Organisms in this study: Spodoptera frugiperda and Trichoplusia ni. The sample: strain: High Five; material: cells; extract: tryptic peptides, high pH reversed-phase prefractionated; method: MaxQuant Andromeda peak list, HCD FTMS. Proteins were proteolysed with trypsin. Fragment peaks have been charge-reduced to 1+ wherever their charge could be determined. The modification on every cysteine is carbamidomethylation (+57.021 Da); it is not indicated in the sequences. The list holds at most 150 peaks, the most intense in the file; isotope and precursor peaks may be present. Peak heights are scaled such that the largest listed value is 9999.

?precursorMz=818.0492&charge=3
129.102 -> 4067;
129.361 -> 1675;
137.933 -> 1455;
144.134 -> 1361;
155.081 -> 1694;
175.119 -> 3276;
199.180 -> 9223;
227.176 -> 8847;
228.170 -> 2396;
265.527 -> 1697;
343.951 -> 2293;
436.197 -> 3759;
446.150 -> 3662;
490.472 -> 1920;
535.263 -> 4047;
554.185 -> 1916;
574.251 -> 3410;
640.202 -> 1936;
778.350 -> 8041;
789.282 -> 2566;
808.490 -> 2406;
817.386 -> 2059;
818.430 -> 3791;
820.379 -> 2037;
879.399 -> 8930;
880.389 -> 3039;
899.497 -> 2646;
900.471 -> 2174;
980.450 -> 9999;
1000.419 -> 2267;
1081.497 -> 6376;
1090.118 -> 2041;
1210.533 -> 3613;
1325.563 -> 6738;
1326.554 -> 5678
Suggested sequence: IIVKPGMCPMDETTTNEVTCR 99%
Molecular formula: C100H170N28O35S4
Theoretical neutral mass: 2451.1266 Da
Mass error: -0.3 ppm
Backbone bonds with an ion: 11 of 20
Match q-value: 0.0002
Protein: Hemolin (LOC113507179, A0A7E5WY89)
Species: Trichoplusia ni
Peak identities: PG internal 155.081; y1 175.119; a2 199.180; b2 227.176; VK internal 228.170; y3 436.197; PGMC internal 446.150; y4 535.263; y6 778.350; y7 879.399; b8 899.497; y8 980.450; y9 1081.497; y10 1210.533; y11 1325.563